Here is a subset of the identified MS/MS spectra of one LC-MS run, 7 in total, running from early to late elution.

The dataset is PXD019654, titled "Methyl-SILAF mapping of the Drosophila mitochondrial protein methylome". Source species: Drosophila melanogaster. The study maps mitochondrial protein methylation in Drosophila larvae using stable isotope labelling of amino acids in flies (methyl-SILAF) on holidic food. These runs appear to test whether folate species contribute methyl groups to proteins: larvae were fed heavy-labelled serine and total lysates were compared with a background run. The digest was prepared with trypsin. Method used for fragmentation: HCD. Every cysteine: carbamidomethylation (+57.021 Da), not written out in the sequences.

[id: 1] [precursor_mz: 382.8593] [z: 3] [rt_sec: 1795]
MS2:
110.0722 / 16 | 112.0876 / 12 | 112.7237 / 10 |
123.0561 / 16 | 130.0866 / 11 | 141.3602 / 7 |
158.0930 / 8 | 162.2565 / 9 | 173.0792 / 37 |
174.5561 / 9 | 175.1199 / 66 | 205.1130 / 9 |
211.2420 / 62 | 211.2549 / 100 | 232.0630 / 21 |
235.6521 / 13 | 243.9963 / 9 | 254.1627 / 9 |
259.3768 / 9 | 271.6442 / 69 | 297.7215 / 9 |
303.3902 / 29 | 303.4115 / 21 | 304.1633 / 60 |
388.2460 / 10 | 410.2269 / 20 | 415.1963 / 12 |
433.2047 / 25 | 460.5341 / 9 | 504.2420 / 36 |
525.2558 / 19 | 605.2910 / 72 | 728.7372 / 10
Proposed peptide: RRNDTAEER - 99%
Fragment assignments: 112.0876 = imm(R-NH3), 158.0930 = y1-NH3, 175.1199 = y1, 271.6442 = b4²⁺, 304.1633 = y2, 410.2269 = b3-NH3, 415.1963 = y3-H2O, 433.2047 = y3, 504.2420 = y4, 525.2558 = b4-NH3, 605.2910 = y5

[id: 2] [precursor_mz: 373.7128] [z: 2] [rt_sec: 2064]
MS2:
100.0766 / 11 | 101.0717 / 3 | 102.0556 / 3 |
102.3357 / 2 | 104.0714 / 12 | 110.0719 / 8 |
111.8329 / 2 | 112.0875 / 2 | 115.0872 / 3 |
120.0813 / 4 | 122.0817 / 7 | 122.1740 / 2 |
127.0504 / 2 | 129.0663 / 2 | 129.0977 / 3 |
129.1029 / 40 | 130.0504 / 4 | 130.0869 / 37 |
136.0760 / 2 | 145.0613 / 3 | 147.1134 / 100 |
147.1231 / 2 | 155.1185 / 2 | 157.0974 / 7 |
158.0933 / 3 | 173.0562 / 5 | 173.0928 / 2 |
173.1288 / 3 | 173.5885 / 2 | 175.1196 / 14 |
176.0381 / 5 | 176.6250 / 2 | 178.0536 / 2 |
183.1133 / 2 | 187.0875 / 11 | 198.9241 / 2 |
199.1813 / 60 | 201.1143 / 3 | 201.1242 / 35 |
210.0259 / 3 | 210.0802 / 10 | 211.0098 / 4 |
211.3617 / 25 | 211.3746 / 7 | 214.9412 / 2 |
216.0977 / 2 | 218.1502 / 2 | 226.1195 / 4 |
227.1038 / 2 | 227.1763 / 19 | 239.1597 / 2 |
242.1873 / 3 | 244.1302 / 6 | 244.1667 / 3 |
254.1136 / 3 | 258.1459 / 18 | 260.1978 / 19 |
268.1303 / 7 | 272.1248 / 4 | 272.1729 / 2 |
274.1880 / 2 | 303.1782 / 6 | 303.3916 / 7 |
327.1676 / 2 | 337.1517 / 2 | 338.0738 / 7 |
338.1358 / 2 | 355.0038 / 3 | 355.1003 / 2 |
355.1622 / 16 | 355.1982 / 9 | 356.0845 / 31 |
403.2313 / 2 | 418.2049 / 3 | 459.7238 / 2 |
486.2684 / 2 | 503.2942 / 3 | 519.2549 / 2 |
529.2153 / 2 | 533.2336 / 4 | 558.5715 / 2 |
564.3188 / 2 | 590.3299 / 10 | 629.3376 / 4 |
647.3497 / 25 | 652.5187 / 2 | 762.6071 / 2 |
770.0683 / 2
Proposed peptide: VGSQTVR - 95%
Fragment assignments: 101.0717 = imm(Q), 112.0875 = imm(R-NH3), 129.1029 = a2, 157.0974 = b2, 158.0933 = y1-NH3, 175.1196 = y1, 226.1195 = b3-H2O, 244.1302 = b3, 274.1880 = y2, 355.1622 = b4-NH3, 486.2684 = y4-NH3, 503.2942 = y4, 590.3299 = y5, 629.3376 = y6-H2O, 647.3497 = y6

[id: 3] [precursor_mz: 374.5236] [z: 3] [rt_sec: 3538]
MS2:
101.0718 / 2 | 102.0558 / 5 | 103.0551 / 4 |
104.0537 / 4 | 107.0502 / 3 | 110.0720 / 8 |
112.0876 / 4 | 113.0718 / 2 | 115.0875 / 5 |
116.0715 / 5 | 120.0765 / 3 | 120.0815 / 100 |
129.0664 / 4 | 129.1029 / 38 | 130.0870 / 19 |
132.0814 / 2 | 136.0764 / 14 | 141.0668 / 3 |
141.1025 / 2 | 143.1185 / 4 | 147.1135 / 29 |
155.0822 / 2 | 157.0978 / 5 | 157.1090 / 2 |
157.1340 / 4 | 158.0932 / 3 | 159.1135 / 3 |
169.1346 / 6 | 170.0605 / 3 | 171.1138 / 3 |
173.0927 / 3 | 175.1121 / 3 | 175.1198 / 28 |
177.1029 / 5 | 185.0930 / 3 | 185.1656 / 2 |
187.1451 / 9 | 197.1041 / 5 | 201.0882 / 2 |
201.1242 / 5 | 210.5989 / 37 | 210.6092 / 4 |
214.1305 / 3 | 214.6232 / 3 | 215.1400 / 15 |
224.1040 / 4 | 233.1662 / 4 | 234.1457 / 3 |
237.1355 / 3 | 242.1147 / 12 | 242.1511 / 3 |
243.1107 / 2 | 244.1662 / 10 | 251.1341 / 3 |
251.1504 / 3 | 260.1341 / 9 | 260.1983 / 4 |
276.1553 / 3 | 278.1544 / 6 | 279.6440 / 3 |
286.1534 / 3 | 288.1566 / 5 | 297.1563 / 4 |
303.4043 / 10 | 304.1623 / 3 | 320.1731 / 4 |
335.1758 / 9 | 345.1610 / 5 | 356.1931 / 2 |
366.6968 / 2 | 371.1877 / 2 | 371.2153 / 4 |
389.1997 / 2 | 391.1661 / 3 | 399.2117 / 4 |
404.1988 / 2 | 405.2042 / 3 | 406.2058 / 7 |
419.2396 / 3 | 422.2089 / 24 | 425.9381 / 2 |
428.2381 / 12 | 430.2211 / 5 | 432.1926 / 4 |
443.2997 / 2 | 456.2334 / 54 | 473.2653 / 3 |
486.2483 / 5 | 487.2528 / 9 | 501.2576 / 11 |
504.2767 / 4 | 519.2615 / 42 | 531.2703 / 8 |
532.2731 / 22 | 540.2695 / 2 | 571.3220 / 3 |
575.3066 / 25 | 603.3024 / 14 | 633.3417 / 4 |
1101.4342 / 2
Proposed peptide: GRGGAGFPSGMK - 99%
Fragment assignments: 101.0718 = internal GA-CO, 104.0537 = imm(M), 112.0876 = imm(R-NH3), 120.0815 = imm(F), 129.0664 = internal GA, 129.1029 = y1-H2O, 130.0870 = y1-NH3, 147.1135 = y1, 157.0978 = internal PS-CO, 185.0930 = internal PS, 197.1041 = b2-NH3, 214.1305 = b2, 224.1040 = internal PSG-H2O, 242.1147 = internal PSG, 243.1107 = internal GGAG, 260.1341 = y5²⁺, 278.1544 = y2, 335.1758 = y3, 371.2153 = a5, 399.2117 = b5, 404.1988 = y4-H2O, 422.2089 = y4, 428.2381 = a6, 456.2334 = b6, 519.2615 = y5, 575.3066 = a7, 603.3024 = b7

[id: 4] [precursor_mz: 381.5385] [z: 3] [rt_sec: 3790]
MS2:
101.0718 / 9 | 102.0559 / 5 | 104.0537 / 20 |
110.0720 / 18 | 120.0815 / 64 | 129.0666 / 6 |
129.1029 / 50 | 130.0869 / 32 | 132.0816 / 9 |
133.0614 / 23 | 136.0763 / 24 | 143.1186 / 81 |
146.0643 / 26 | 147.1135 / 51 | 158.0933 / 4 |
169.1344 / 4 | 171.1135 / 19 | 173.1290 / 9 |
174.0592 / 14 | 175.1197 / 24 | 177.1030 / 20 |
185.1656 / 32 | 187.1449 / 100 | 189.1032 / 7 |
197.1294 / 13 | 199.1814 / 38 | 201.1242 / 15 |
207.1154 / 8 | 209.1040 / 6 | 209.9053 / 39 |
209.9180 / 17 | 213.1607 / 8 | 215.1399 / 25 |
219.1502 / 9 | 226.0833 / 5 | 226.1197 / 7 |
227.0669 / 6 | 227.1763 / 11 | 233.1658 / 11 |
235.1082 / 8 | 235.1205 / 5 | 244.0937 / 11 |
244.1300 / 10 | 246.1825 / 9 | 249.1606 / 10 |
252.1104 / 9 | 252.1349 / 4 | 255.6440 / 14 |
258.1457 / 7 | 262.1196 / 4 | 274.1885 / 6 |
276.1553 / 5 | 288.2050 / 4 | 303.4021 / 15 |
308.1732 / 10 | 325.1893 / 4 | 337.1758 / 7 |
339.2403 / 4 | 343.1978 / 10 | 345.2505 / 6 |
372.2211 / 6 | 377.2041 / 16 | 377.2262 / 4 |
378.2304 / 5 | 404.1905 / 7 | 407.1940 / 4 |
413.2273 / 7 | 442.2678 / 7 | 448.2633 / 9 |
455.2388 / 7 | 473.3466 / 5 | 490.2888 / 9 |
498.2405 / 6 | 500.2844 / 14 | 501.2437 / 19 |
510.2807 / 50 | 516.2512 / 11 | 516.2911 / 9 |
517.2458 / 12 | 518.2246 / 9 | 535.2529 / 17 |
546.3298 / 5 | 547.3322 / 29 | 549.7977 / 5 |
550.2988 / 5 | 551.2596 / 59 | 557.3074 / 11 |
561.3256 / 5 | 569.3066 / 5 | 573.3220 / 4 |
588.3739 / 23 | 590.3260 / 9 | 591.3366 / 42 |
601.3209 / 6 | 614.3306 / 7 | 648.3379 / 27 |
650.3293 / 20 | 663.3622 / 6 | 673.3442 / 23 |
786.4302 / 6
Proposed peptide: DQIIYPHTR - 90%
Fragment assignments: 101.0718 = imm(Q), 110.0720 = imm(H), 136.0763 = imm(Y), 158.0933 = y1-NH3, 175.1197 = y1, 207.1154 = y3²⁺, 226.0833 = b2-H2O, 227.0669 = b2-NH3, 244.0937 = b2, 255.6440 = y4²⁺, 337.1758 = y5²⁺, 343.1978 = y8³⁺, 413.2273 = y3, 510.2807 = y4, 673.3442 = y5, 786.4302 = y6

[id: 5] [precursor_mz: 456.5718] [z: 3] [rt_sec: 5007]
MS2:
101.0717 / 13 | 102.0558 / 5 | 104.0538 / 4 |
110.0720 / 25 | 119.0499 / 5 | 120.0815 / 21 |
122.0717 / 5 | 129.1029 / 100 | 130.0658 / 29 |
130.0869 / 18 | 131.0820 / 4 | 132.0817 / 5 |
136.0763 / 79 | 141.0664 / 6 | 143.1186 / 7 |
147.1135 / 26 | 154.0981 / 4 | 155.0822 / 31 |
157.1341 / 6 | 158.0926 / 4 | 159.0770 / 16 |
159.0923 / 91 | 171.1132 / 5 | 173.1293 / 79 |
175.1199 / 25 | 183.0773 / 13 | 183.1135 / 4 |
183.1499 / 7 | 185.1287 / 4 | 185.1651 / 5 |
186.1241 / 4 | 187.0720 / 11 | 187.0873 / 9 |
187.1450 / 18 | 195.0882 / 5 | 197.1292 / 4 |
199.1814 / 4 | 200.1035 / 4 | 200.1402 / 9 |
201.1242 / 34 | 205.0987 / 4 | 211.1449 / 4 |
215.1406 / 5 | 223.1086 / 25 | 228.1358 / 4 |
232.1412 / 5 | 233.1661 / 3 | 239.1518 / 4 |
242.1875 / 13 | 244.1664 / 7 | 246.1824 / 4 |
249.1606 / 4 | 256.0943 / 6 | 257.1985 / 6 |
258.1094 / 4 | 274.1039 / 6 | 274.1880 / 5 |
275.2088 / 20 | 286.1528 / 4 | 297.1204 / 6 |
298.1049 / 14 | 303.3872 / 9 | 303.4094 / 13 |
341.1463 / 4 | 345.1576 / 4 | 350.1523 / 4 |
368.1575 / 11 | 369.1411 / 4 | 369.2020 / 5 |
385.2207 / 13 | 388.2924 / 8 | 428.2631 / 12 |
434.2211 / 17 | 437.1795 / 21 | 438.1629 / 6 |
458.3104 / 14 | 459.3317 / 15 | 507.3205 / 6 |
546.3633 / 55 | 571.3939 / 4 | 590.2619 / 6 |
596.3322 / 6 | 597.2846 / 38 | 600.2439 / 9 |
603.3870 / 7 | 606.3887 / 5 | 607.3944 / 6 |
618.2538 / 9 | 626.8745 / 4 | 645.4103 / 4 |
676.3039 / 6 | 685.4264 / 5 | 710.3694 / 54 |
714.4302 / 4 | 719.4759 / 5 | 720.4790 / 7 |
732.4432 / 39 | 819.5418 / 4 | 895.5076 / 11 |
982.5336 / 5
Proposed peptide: QADASYWSALKK - 99%
Fragment assignments: 101.0717 = a1, 129.1029 = y1-H2O, 130.0869 = y1-NH3, 136.0763 = imm(Y), 147.1135 = y1, 159.0923 = imm(W), 183.0773 = b2-NH3, 200.1035 = b2, 256.0943 = internal DAS-H2O, 257.1985 = y2-H2O, 258.1094 = internal ADA, 274.1039 = internal DAS, 275.2088 = y2, 297.1204 = b3-H2O, 298.1049 = b3-NH3, 345.1576 = internal WSA, 368.1575 = b4-H2O, 369.1411 = b4-NH3, 388.2924 = y3, 459.3317 = y4, 546.3633 = y5, 618.2538 = b6-H2O, 714.4302 = y6-H2O, 732.4432 = y6, 895.5076 = y7, 982.5336 = y8

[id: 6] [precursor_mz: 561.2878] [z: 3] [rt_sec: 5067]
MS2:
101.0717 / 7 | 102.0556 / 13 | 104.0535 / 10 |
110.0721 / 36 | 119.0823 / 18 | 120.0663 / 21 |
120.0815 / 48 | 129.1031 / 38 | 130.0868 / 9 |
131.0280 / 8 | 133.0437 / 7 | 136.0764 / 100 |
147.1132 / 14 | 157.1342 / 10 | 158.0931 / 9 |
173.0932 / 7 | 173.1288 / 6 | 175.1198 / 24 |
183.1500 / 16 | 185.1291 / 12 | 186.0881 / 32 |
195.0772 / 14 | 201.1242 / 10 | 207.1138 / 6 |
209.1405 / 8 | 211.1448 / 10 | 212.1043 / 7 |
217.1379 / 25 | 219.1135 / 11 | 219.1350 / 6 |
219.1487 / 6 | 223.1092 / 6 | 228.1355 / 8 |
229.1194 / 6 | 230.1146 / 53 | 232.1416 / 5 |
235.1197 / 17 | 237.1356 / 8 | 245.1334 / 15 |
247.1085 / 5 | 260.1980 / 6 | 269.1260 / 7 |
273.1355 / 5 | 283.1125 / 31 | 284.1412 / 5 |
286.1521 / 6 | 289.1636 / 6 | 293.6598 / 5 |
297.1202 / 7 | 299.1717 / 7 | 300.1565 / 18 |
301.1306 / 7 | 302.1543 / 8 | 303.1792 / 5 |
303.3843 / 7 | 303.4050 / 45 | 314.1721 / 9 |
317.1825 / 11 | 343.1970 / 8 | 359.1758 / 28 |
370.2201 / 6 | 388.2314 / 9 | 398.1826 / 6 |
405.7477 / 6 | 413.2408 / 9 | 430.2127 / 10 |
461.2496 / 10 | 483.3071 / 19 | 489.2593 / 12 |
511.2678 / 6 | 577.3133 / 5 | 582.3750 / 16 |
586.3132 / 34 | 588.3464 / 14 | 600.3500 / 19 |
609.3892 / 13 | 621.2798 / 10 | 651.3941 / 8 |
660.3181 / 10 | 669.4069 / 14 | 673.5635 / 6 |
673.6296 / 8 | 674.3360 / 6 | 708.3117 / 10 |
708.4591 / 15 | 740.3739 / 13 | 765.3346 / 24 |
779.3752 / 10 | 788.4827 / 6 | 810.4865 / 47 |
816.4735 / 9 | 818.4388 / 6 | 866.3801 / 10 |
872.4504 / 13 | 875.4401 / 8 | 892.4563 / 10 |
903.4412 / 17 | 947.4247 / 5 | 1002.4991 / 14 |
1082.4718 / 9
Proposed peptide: RVNLVSFTGSCQTGR - 99%
Fragment assignments: 101.0717 = imm(Q), 120.0815 = imm(F), 133.0437 = imm(C(cam)), 158.0931 = y1-NH3, 175.1198 = y1, 232.1416 = y2, 370.2201 = b3, 461.2496 = y4, 483.3071 = b4, 582.3750 = b5, 621.2798 = y5, 651.3941 = b6-H2O, 669.4069 = b6, 708.3117 = y6, 765.3346 = y7, 788.4827 = a7, 816.4735 = b7, 866.3801 = y8, 1082.4718 = y10-H2O

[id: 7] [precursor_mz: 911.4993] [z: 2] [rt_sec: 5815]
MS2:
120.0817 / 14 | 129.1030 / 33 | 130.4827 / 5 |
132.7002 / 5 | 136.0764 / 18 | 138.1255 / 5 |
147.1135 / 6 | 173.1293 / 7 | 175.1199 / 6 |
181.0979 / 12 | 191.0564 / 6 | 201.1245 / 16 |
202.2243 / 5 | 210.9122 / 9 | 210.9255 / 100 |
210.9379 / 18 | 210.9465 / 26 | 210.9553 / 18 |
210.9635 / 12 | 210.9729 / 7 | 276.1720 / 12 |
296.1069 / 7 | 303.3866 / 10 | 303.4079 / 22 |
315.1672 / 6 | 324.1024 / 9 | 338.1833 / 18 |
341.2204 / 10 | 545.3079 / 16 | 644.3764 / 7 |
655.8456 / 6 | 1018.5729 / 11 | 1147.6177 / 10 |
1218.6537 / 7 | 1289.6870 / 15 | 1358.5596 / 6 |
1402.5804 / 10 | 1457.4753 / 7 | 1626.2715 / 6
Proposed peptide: FKGTVAAEGGFLVVNGQK - 90%
Fragment assignments: 120.0817 = imm(F), 129.1030 = y1-H2O, 147.1135 = y1, 276.1720 = b2, 315.1672 = y3-NH3, 545.3079 = y5, 644.3764 = y6, 1018.5729 = y10, 1147.6177 = y11, 1218.6537 = y12, 1289.6870 = y13